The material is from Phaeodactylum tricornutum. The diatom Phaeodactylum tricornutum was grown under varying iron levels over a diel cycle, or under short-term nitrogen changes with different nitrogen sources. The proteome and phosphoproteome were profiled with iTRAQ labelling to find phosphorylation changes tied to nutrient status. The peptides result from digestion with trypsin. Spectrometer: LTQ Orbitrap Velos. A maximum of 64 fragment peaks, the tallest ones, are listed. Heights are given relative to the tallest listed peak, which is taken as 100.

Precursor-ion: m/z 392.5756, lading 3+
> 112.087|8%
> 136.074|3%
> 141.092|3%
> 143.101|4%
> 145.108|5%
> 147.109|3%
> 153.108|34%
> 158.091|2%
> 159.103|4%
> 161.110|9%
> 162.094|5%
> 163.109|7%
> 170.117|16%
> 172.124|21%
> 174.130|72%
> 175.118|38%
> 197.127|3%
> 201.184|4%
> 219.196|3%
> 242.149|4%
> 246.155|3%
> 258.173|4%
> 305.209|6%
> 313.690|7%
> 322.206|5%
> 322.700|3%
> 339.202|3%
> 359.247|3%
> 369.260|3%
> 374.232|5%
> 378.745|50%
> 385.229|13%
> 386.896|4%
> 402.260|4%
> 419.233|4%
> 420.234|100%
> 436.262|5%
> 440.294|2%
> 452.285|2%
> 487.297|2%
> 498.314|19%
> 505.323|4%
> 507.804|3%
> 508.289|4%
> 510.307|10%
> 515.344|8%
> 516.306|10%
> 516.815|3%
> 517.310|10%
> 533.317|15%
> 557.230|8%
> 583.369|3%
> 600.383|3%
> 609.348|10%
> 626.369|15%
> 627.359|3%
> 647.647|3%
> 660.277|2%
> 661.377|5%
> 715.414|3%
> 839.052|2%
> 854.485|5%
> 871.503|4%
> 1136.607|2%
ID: [+304.2054]-DIQLARR - highly likely; [+304.2054]-DLQLARR - less likely
Leucine and isoleucine cannot be told apart here.
Formula: C43[13C]7H90N17[15N]O14; Theoretical neutral mass: 1174.7089 Da; Cleavages seen: 5 of 6; Order not shown by the fragments: A5-R6
Fragment matches, assuming the first:
> 112.087|8% <imm. R-NH3>
> 136.074|3% <?>
> 141.092|3% <?>
> 143.101|4% <?>
> 145.108|5% <?>
> 147.109|3% <?>
> 153.108|34% <?>
> 158.091|2% <y1-NH3>
> 159.103|4% <?>
> 161.110|9% <?>
> 162.094|5% <?>
> 163.109|7% <?>
> 170.117|16% <?>
> 172.124|21% <?>
> 174.130|72% <?>
> 175.118|38% <y1>
> 197.127|3% <?>
> 201.184|4% <?>
> 219.196|3% <?>
> 242.149|4% <int IQ>
> 246.155|3% <?>
> 258.173|4% <y4^2+>
> 305.209|6% <intact tag>
> 313.690|7% <y5-NH3^2+>
> 322.206|5% <y5^2+>
> 322.700|3% <?>
> 339.202|3% <?>
> 359.247|3% <?>
> 369.260|3% <?>
> 374.232|5% <?>
> 378.745|50% <y6^2+>
> 385.229|13% <y3-NH3>
> 386.896|4% <precursor-NH3^3+>
> 402.260|4% <y3>
> 419.233|4% <?>
> 420.234|100% <b1>
> 436.262|5% <?>
> 440.294|2% <?>
> 452.285|2% <?>
> 487.297|2% <?>
> 498.314|19% <y4-NH3>
> 505.323|4% <a2>
> 507.804|3% <?>
> 508.289|4% <?>
> 510.307|10% <?>
> 515.344|8% <y4>
> 516.306|10% <?>
> 516.815|3% <?>
> 517.310|10% <?>
> 533.317|15% <b2>
> 557.230|8% <?>
> 583.369|3% <?>
> 600.383|3% <?>
> 609.348|10% <?>
> 626.369|15% <y5-NH3>
> 627.359|3% <?>
> 647.647|3% <?>
> 660.277|2% <?>
> 661.377|5% <b3>
> 715.414|3% <?>
> 839.052|2% <?>
> 854.485|5% <?>
> 871.503|4% <?>
> 1136.607|2% <?>